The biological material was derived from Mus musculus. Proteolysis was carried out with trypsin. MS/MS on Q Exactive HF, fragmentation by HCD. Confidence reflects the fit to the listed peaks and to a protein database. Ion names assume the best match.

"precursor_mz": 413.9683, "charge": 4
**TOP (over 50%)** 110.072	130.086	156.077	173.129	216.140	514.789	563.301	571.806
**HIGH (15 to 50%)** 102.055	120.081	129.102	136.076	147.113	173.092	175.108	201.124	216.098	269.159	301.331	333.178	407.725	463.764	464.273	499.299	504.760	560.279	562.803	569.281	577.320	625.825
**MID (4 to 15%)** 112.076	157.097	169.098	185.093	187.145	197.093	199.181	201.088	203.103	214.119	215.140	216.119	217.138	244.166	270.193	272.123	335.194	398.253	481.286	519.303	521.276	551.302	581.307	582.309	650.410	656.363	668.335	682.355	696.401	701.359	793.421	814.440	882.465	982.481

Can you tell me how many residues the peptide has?
Residues: 14.

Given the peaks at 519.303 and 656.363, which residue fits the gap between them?
Measured gap 137.060 versus residue mass 137.059: a match to histidine (H).

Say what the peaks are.
156.077 = y1, 110.072 = H immonium, 102.055 = E immonium, 175.108 = a2, 269.159 = y2, 569.281 = y9++, 560.279 = y9-H2O++, 625.825 = y10++, 504.760 = y8++, 793.421 = y6, 519.303 = y4, 203.103 = b2, 656.363 = y5, 272.123 = b3-H2O, 185.093 = b2-H2O

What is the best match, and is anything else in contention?
TTSLIESQHHHLLH, probability 99%